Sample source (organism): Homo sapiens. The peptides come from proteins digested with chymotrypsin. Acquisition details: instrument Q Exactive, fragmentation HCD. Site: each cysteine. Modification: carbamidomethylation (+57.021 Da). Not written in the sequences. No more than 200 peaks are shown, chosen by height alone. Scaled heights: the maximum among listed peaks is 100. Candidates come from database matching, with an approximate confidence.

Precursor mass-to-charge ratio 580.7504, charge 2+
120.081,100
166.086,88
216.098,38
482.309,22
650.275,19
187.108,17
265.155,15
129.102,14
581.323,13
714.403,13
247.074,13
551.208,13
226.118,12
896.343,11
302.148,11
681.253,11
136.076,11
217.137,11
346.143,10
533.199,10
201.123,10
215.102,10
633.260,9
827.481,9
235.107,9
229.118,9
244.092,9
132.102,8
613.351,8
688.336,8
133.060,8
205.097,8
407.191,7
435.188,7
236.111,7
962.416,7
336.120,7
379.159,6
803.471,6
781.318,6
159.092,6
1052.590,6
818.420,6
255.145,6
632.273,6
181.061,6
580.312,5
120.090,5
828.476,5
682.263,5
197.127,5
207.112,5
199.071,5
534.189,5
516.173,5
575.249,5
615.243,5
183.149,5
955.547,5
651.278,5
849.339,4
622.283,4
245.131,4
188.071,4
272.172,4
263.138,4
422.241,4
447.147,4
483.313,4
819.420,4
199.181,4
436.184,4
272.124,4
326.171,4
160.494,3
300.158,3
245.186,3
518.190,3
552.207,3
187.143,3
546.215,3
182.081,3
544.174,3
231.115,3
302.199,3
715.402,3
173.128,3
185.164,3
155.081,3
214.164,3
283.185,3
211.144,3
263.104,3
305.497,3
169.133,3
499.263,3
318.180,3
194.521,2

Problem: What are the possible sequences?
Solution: SQYGDVMDVF
Confidence in the match: 99%

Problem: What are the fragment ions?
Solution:
166.086  y_1
265.155  y_2
216.098  b_2
379.159  b_3
436.184  b_4
551.208  b_5
650.275  b_6
781.318  b_7
896.343  b_8
199.071  b_2-NH3
533.199  b_5-H2O
534.189  b_5-NH3
632.273  b_6-H2O
622.283  a_6
187.108  internal DV-CO
215.102  internal DV
231.115  internal VM
247.074  internal MD
272.124  internal GDV
336.120  internal YGD
346.143  internal DVM
435.188  internal YGDV
120.081  immonium F
136.076  immonium Y
552.207  b_5 13C
651.278  b_6 13C

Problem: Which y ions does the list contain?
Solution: y1 and y2.

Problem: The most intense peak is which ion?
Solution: m/z 120.081 is labelled immonium F, which refers to the immonium ion of phenylalanine.

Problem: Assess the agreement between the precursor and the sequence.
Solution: A theoretical m/z of 580.7501 puts the error at +0.6 ppm.

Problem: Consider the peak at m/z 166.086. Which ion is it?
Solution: Peak m/z 166.086 -> y_1: the last residue (F), charge 1+.